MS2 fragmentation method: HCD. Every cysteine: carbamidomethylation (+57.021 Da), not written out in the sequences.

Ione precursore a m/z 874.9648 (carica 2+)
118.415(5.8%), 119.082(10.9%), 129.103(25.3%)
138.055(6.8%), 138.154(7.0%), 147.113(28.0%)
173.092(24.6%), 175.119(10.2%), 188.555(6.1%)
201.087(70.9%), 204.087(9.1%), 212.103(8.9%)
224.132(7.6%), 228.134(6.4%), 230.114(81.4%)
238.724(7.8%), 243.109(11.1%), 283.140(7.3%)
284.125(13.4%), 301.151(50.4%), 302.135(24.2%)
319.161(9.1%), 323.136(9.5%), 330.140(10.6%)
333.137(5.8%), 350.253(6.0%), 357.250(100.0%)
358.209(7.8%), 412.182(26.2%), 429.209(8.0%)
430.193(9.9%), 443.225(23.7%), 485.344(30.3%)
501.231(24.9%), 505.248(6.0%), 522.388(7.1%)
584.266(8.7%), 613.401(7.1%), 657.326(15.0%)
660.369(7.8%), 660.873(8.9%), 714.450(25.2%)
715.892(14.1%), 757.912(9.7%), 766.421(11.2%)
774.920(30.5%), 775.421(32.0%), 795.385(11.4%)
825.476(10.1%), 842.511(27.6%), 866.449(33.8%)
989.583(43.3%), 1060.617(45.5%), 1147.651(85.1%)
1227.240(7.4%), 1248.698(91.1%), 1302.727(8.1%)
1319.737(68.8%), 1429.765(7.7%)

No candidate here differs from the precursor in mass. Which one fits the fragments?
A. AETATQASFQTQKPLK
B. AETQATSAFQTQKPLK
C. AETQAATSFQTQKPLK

B, sequence AETQATSAFQTQKPLK.

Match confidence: very strong
Ion assignments: 147.11 (y1); 357.25 (y3); 485.34 (y4); 613.40 (y5); 714.45 (y6); 842.51 (y7); 989.58 (y8); 1060.62 (y9); 1147.65 (y10); 1248.70 (y11); 1319.74 (y12); 660.37 (y12++); 774.92 (y14++); 201.09 (b2); 302.14 (b3); 430.19 (b4); 501.23 (b5); 129.10 (y1-H2O); 825.48 (y7-NH3); 1429.77 (y13-H2O); 715.89 (y13-NH3++); 766.42 (y14-NH3++); 284.13 (b3-H2O); 412.18 (b4-H2O); 584.27 (b6-H2O); 173.09 (a2); 866.45 (precursor-NH3++); 212.10 (int(TQ-H2O)); 230.11 (int(TQ)); 283.14 (int(TQA-H2O)); 301.15 (int(TQA)); 358.21 (int(TQK)); 660.87 (y12++ isotope); 775.42 (y14++ isotope)